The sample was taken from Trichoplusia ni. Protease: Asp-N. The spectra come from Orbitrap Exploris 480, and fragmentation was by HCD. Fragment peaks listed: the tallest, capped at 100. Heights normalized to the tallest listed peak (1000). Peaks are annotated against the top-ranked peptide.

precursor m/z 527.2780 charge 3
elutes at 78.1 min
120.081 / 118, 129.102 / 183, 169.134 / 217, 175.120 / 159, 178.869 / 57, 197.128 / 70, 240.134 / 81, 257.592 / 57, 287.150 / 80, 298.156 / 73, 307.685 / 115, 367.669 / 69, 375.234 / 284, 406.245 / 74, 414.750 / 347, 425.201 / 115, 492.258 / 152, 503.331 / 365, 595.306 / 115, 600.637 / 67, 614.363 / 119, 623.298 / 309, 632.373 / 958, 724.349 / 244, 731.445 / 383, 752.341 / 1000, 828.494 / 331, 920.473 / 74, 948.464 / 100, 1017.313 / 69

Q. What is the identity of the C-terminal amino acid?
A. R (arginine).

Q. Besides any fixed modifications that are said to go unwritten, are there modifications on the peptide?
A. No.

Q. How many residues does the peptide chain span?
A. The peptide is 13 residues long.

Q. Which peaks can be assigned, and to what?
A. 175.120: y1+ +R, 375.234: y3+ +SL, 503.331: y4+ +K, 632.373: y5+ +E, 731.445: y6+ +V, 828.494: y7+ +P, 414.750: y7++, 492.258: b4+, 623.298: b5+ +M, 752.341: b6+ +E, 425.201: b7++ +P, 948.464: b8+ +V, 614.363: y5-H2O+, 307.685: y5-H2O++, 287.150: b2-NH3+, 367.669: b6-H2O++, 595.306: a5+, 724.349: a6+, 920.473: a8+, 169.134: PV-CO internal, 197.128: PV internal, 120.081: immonium F

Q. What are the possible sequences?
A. FRSTMEPVEKSLR
Confidence in the match: 99%

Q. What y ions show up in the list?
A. y1, y3, y4, y5, y6 and y7.

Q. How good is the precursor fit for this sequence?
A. Against the calculated m/z of 527.2802, the error is -4.2 ppm.

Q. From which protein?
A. Heat shock 70 kDa protein cognate 4 (LOC113506423, A0A7E5WY23), residues 312 to 324; it is shared, with other genes numbering 2.